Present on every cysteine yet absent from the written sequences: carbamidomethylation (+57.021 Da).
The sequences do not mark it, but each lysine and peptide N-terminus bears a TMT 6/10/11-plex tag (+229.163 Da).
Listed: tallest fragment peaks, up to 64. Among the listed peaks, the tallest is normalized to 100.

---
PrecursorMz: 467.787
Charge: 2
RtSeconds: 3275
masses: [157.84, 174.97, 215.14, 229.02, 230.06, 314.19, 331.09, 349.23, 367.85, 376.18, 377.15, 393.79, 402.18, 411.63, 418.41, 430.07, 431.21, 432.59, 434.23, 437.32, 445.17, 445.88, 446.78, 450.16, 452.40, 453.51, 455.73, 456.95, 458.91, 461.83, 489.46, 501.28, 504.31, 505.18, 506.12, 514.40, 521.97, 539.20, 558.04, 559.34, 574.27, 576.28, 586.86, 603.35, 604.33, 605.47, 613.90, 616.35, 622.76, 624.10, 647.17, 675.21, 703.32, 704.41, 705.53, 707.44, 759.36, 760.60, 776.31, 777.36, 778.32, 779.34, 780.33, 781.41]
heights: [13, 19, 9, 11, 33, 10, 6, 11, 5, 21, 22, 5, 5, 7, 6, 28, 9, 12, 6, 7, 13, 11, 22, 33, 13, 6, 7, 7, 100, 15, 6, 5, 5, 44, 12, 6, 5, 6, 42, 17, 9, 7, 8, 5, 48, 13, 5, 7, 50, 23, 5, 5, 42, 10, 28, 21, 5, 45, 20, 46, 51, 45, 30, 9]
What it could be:
1. FGAVVGR	0.99
PTMs: only the fixed ones; Chemical formula: C40[13C]4H72N11[15N]O10; Calculated mass: 933.5599 Da; Matched intensity: 37%; Cleavages seen: 6 of 6; From protein: Galactose mutarotase (Galm, Q8K157); Protein's organism: Mus musculus; Measured neutral mass: 933.559 Da; Residues whose order the peaks leave open: none
Peaks accounted for: 174.97 [y1+] | 331.09 [y3+] | 349.23 [a1+] | 377.15 [b1+] | 430.07 [y4+] | 431.21 [y4+ isotope] | 434.23 [b2+] | 458.91 [precursor-H2O++] | 501.28 [y5+] | 505.18 [b3+] | 506.12 [b3+ isotope] | 558.04 [y6+] | 576.28 [a4+] | 604.33 [b4+] | 605.47 [b4+ isotope] | 703.32 [b5+] | 704.41 [b5+ isotope]

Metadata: Species of origin: Mus musculus. Sample details: material: jejunal tissue. Enzyme: trypsin. Setup: Orbitrap Fusion Lumos, CID. The fragment scans are low resolution (about ±0.5 m/z).